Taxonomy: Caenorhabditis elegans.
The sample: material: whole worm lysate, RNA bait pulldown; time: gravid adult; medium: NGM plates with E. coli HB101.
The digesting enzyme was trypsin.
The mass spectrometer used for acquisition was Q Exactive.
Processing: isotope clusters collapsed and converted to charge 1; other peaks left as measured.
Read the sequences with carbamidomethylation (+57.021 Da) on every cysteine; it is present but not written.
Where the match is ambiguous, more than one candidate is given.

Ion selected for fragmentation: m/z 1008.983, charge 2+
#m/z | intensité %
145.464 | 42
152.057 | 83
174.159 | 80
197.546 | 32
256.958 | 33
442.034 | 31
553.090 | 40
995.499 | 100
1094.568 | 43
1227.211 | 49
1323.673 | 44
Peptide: LSECGFQTVETTSFVSPK, probability 60%
Identified fragments:
- 995.499: y9
- 1094.568: y10
- 1323.673: y12